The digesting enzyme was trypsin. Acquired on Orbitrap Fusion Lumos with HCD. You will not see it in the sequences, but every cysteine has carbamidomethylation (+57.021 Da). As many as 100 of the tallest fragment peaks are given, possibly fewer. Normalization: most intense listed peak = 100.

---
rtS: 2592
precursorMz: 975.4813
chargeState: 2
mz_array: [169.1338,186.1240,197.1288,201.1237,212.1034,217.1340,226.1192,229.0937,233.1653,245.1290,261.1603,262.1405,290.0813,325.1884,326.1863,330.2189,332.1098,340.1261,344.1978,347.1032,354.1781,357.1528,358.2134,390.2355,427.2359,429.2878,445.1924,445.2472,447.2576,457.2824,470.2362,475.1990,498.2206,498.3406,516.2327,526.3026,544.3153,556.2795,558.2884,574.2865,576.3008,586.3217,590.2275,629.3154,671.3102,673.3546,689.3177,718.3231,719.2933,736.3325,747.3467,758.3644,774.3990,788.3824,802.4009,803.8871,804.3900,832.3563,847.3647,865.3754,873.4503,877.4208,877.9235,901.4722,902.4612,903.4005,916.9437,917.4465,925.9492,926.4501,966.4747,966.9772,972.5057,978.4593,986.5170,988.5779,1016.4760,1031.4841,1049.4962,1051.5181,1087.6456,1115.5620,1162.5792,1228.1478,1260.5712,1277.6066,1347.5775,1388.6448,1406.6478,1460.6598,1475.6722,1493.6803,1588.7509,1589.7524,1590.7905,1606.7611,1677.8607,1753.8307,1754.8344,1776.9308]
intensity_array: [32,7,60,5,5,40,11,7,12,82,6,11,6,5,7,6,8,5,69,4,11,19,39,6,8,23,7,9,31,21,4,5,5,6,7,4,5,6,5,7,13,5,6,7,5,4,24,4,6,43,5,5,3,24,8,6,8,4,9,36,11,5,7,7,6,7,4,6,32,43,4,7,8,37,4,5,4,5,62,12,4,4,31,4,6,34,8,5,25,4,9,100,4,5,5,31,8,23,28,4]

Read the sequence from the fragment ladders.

The precursor's neutral mass is 1948.948 Da, given m/z 975.4813 and charge 2+.

y series, C-terminal residue first, counted from water plus a proton (19.018):
y2 262.1405: +243.1227 = a gap, perhaps D + K, or R + S
y3 390.2355: +128.0950 = K
y4 447.2576: +57.0221 = G
y5 576.3008: +129.0432 = E
y6 736.3325: +160.0317 = C(+57.02)
y7 865.3754: +129.0429 = E
y8 978.4593: +113.0839 = L/I
y9 1049.4962: +71.0369 = A
y10 1162.5792: +113.0830 = L/I
y11 1277.6066: +115.0274 = D
y12 1406.6478: +129.0412 = E
y13 1493.6803: +87.0325 = S
y14 1606.7611: +113.0808 = L/I
y15 1753.8307: +147.0696 = F
Delta (MH+ - last y): 196.12 = a gap, perhaps P + V

b series read N-terminus first; origin at a proton (1.007):
b2 197.1288: +196.1215 = a gap, perhaps P + V
b3 344.1978: +147.0690 = F
b4 457.2824: +113.0846 = L/I
b5 544.3153: +87.0329 = S
b6 673.3546: +129.0393 = E
b7 788.3824: +115.0278 = D
b8 901.4722: +113.0898 = L/I
b9 972.5057: +71.0335 = A

The steps fix <gap 196.1215>FLSEDLALECEGK<gap 243.1227>, where a mass stands for residues that they leave open. Mass does not tell L from I, so L stands for either.

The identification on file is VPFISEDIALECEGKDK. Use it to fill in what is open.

VP weighs 196.121, for the gap of 196.1215.
DK weighs 243.122, for the gap of 243.1227.
Total: 1948.945 Da calculated, 1948.948 Da from the precursor.

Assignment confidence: very strong
Marked peaks: 262.1405 = y2, 390.2355 = y3, 447.2576 = y4, 576.3008 = y5, 736.3325 = y6, 865.3754 = y7, 978.4593 = y8, 1049.4962 = y9, 1162.5792 = y10, 1277.6066 = y11, 1406.6478 = y12, 1493.6803 = y13, 747.3467 = y13++, 1606.7611 = y14, 803.8871 = y14++, 1753.8307 = y15, 877.4208 = y15++, 925.9492 = y16++, 197.1288 = b2, 344.1978 = b3, 457.2824 = b4, 544.3153 = b5, 673.3546 = b6, 788.3824 = b7, 901.4722 = b8, 972.5057 = b9, 558.2884 = y5-H2O, 718.3231 = y6-H2O, 847.3647 = y7-H2O, 1031.4841 = y9-H2O, 1260.5712 = y11-NH3, 1388.6448 = y12-H2O, 1475.6722 = y13-H2O, 1588.7509 = y14-H2O, 1589.7524 = y14-NH3, 916.9437 = y16-H2O++, 326.1863 = b3-H2O, 526.3026 = b5-H2O, 169.1338 = a2, 429.2878 = a4, 966.4747 = prec-H2O++, 966.9772 = prec-NH3++, 186.1240 = int GK, 201.1237 = int IS, 217.1340 = int PF-CO, 233.1653 = int FI-CO, 245.1290 = int PF, 261.1603 = int FI, 290.0813 = int EC, 332.1098 = int SED, 347.1032 = int CEG, 358.2134 = int PFI, 445.1924 = int ISED, 445.2472 = int PFIS, 475.1990 = int CEGK, 574.2865 = int PFISE, 689.3177 = int PFISED, 804.3900 = y14++ isotope, 877.9235 = y15++ isotope, 917.4465 = y16-H2O++ isotope, 926.4501 = y16++ isotope, 1754.8344 = y15 isotope